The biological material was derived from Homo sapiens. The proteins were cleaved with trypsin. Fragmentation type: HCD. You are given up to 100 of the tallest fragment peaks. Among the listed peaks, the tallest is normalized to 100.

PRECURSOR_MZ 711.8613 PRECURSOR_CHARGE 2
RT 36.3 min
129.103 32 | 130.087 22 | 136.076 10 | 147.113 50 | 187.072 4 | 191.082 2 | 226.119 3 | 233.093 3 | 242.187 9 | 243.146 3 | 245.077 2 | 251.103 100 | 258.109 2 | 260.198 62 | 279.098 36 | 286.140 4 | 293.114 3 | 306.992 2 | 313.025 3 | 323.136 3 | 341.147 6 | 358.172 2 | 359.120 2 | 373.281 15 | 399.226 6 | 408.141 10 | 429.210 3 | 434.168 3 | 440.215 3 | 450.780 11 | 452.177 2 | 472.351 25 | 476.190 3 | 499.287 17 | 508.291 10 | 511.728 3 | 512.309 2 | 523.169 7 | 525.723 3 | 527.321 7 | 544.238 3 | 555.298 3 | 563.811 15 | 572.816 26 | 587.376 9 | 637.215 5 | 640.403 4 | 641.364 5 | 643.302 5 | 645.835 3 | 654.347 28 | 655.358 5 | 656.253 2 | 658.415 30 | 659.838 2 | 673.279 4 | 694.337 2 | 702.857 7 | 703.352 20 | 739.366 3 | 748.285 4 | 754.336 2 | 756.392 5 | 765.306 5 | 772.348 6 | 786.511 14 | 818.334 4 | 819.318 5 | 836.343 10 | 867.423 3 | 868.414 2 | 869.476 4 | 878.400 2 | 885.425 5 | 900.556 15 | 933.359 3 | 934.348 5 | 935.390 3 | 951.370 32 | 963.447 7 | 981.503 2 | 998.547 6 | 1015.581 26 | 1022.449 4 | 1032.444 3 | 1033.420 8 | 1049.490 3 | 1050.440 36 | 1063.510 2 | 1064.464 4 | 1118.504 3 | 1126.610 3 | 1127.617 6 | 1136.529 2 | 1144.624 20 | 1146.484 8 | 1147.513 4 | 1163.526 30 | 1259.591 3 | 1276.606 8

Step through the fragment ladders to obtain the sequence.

In neutral form, the 2+ precursor at m/z 711.8613 has a mass of 1421.708 Da.

y ions read from the C-terminal end; the starting point is water plus a proton (19.018):
y1 147.113: +128.095 = K
y2 260.198: +113.085 = L/I
y3 373.281: +113.083 = L/I
y4 472.351: +99.070 = V
y5 587.376: +115.025 = D
y6 658.415: +71.039 = A
y7 786.511: +128.096 = K
y8 900.556: +114.045 = N
y9 1015.581: +115.025 = D
y10 1144.624: +129.043 = perhaps E
From the last y ion up to MH+: 278.09 = a gap, perhaps D + Y, or F + M, or M + M(+15.99)

Here is the b series, read from the N-terminus and starting from a proton (1.007):
b2 279.098: +278.091 = a gap, perhaps D + Y, or F + M, or M + M(+15.99)
b3 408.141: +129.043 = perhaps E
b4 523.169: +115.028 = D
b5 637.215: +114.046 = N
b6 765.306: +128.091 = K
b7 836.343: +71.037 = A
b8 951.370: +115.027 = D
b9 1050.440: +99.070 = V
b10 1163.526: +113.086 = L/I
b11 1276.606: +113.080 = L/I
Between the last b ion and the whole peptide (MH+ - H2O): 128.10 = K

The steps fix <278.091><129.043>DNKADVLLK, where a mass stands for residues that they leave open. L = Leu or Ile.

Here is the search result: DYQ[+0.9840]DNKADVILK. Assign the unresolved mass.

- DY: calculated 278.090, observed 278.091
- Q[+0.9840]: calculated 129.043, observed 129.043
Whole peptide: calculated 1421.704 Da, measured 1421.708.

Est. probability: 99%
Labelled peaks: y1 +K = 147.113, y2 +L = 260.198, y3 +I = 373.281, y4 +V = 472.351, y5 +D = 587.376, y6 +A = 658.415, y7 +K = 786.511, y8 +N = 900.556, y8++ = 450.780, y9 +D = 1015.581, y9++ = 508.291, y10 +Q[+0.9840] = 1144.624, y10++ = 572.816, y11++ +Y = 654.347, b2 +DY = 279.098, b3 +Q[+0.9840] = 408.141, b4 +D = 523.169, b5 +N = 637.215, b6 +K = 765.306, b7 +A = 836.343, b8 +D = 951.370, b8++ = 476.190, b9 +V = 1050.440, b9++ = 525.723, b10 +I = 1163.526, b11 +L = 1276.606, y1-H2O = 129.103, y1-NH3 = 130.087, y2-H2O = 242.187, y6-H2O = 640.403, y9-NH3 = 998.547, y9-H2O++ = 499.287, y10-H2O = 1126.610, y10-H2O++ = 563.811, y11-NH3++ = 645.835, b6-NH3 = 748.285, b7-H2O = 818.334, b7-NH3 = 819.318, b8-H2O = 933.359, b8-NH3 = 934.348, b9-NH3 = 1033.420, b11-NH3 = 1259.591, a2 = 251.103, a9 = 1022.449, precursor-H2O++ = 702.857, precursor-NH3++ = 703.352, AD internal = 187.072, NK internal = 243.146, Q[+0.9840]D internal = 245.077, ADV internal = 286.140, YQ[+0.9840] internal = 293.114, DNK internal = 358.172, Q[+0.9840]DN internal = 359.120, ADVI internal = 399.226, DNKA internal = 429.210, immonium Y = 136.076